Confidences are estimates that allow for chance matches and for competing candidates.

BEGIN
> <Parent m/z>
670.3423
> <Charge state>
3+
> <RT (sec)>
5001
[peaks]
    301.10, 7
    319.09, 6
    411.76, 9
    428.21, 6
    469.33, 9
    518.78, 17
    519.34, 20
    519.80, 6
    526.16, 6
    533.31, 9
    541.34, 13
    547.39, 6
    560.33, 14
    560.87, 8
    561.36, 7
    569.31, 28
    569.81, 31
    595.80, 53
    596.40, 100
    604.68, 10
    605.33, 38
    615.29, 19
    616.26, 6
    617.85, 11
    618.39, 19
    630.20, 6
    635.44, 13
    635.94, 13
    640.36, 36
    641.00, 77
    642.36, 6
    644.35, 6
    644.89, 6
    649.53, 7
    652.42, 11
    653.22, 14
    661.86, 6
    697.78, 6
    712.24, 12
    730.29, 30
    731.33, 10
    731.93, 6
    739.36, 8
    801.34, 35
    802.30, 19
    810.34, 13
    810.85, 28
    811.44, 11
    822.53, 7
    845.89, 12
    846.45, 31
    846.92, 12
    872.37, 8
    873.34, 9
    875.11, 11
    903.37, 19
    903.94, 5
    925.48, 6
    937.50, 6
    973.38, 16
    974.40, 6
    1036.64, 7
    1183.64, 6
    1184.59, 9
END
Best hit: [+304.2071]-YQLLDVTAADPGAAGGDA [secure]
Modifications: a TMTpro tag on the N-terminus
Monoisotopic mass: 2008.0074 Da
Explained intensity: 46%
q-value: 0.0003
Protein: Pyruvate dehydrogenase E1 component (KY5_2447, A0A291Q7I9)
Protein positions: 893-910
Measured neutral mass: 2008.005 Da
Peaks accounted for: 301.10 y(4)-H2O, 319.09 y(4), 411.76 b(4)++, 469.33 b(5)++, 518.78 b(6)++, 569.31 b(7)++, 596.40 b(2), 615.29 y(8), 616.26 y(8) isotope, 640.36 b(9)++, 730.29 y(9), 731.33 y(9) isotope, 801.34 y(10), 802.30 y(10) isotope, 810.85 b(13)++, 822.53 b(4), 846.45 b(14)++, 872.37 y(11), 903.37 b(16)++, 937.50 b(5), 973.38 y(12), 974.40 y(12) isotope, 1036.64 b(6)

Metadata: The material is from Streptomyces formicae. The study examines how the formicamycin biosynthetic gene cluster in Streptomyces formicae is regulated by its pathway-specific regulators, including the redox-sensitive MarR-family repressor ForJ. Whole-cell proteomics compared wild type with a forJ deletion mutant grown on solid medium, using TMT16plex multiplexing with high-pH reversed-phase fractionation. Experimental condition: material: whole-cell biomass; medium: SFM agar; time: 5 days growth. The peptides result from digestion with trypsin. These are CID spectra acquired on Orbitrap Eclipse. Low-resolution MS/MS; allow 0.5 m/z on fragment masses.